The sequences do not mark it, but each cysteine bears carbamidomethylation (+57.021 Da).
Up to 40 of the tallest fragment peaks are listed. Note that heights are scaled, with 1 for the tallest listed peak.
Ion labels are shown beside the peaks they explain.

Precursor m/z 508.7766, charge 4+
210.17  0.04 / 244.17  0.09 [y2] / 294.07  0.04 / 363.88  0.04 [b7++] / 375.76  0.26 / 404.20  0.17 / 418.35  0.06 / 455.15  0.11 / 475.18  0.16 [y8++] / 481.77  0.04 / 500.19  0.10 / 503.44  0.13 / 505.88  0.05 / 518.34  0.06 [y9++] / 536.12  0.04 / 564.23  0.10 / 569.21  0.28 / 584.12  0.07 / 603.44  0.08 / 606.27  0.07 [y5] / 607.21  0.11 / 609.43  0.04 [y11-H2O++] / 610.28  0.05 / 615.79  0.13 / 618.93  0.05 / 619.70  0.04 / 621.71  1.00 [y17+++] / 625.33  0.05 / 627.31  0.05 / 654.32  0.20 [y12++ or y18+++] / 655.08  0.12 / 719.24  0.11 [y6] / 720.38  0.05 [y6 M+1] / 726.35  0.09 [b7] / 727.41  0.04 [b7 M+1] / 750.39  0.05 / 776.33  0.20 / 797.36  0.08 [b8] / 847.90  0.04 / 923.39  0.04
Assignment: AVNRVGEAVTSTKLTCTPK
Chance of being right: 0.99
Modifications: only the fixed ones
Monoisotopic mass: 2031.0783 Da
Species: Caenorhabditis elegans
Precursor neutral mass: 2031.077 Da
Order not shown by the fragments: A1-V2, N3-E7, V9-T10, T12-K13, T15-T17, P18-K19

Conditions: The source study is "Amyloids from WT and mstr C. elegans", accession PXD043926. Organism of origin: Caenorhabditis elegans. Experimental condition: strain: N2; genotype: wild type; material: whole worms; time: young adult; extract: amyloid enrichment (water-recovered, NaCl-precipitated insoluble fraction). Proteolytic enzyme: trypsin. These are HCD spectra acquired on Orbitrap Fusion Lumos. The fragment scans are low resolution (about ±0.5 m/z).